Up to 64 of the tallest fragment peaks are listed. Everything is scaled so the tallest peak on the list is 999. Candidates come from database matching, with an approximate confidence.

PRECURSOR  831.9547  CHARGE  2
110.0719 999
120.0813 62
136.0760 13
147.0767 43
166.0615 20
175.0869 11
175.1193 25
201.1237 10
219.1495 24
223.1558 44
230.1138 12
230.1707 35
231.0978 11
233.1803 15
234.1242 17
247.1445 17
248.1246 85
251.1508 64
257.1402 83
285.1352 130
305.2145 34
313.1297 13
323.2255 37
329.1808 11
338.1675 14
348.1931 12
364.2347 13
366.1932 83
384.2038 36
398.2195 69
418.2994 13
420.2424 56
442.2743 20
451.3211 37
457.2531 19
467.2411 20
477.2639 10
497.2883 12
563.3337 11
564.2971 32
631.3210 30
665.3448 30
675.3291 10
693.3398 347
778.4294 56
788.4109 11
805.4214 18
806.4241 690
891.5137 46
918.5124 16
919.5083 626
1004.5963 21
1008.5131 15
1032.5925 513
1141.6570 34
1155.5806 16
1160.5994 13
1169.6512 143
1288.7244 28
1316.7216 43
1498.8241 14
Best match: [TMTpro]-DGSELILHFVTQ
ID confidence: secure
Alternatives: nothing close
Modifications: a TMTpro tag on the N-terminus; Monoisotopic mass: 1661.8949 Da; Share of listed intensity explained: 90%; Bonds covered: 11 of 11; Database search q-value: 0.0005; Organism: Homo sapiens; Measured neutral mass: 1661.895 Da; Specificity: one end was not made by the enzyme
Annotated peaks: 110.0719 -> Imm-H | 806.4241 -> b5 | 919.5083 -> b6 | 1032.5925 -> b7 | 693.3398 -> b4 | 1169.6512 -> b8 | 285.1352 -> int HF | 248.1246 -> y2 | 257.1402 -> int HF-CO | 398.2195 -> int LHF | 251.1508 -> int LH | 120.0813 -> Imm-F | 778.4294 -> a5 | 420.2424 -> b1 | 891.5137 -> a6 | 223.1558 -> int LH-CO | 1316.7216 -> b9 | 147.0767 -> y1 | 384.2038 -> int HFV | 305.2145 -> tag ion | 1141.6570 -> a8 | 564.2971 -> b3 | 631.3210 -> y5 | 665.3448 -> a4 | 1288.7244 -> a9 | 219.1495 -> int FV-CO | 1004.5963 -> a7 | 247.1445 -> int FV | 1498.8241 -> b11-H2O | 364.2347 -> int ILH | 497.2883 -> int LHFV | 230.1138 -> y2-H2O | 348.1931 -> int FVT | 231.0978 -> y2-NH3 | 788.4109 -> b5-H2O | 329.1808 -> y3-H2O | 477.2639 -> b2 | 201.1237 -> int VT | 675.3291 -> b4-H2O

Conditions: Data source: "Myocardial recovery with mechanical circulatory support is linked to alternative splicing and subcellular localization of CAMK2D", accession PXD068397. The sample under study is from Homo sapiens. The proteins underwent trypsin digestion. Note that the instrument was Q Exactive HF-X. Note that fragments of known charge are reported as if singly charged.